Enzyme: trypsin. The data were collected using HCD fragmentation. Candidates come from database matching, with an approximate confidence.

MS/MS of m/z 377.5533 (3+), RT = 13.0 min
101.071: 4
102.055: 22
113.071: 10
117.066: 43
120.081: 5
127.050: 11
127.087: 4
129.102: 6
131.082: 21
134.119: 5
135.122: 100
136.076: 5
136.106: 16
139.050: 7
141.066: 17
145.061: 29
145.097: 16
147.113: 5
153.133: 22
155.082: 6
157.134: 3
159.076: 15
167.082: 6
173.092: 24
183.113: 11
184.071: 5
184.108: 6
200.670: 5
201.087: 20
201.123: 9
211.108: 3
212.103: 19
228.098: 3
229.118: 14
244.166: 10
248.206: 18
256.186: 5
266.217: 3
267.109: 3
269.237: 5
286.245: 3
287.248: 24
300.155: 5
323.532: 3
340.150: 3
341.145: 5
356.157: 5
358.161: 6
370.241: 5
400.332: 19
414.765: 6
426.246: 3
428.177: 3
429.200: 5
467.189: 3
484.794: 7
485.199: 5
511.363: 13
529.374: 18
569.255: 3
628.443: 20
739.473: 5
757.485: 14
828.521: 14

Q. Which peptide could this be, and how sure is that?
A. GSGTAEVELK(+6)K(+6)
Posterior probability: 99%

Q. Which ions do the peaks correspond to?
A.
102.055 → E immonium
117.066 → a2
127.050 → b2-18
135.122 → y1-18
136.106 → y1-17
145.061 → b2
153.133 → y1
184.071 → b3-18
200.670 → y3(2+)
256.186 → y4-18(2+)
269.237 → y2-18
287.248 → y2
300.155 → internal AEV
340.150 → internal EVE-18
356.157 → b5-18
358.161 → internal EVE
370.241 → y6-18(2+)
400.332 → y3
414.765 → y7(2+)
429.200 → internal AEVE
484.794 → y9-18(2+)
485.199 → b6-18
511.363 → y4-18
529.374 → y4
628.443 → y5
739.473 → y6-18
757.485 → y6
828.521 → y7

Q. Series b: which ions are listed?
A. b2.

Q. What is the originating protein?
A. Pyruvate kinase PKM (Pkm, P52480), residues 126 to 136.

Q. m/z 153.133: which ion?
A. The peak at m/z 153.133 is y1: the last residue (K), charge 1+.

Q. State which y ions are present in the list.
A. y1, y2, y3, y4, y5, y6 and y7.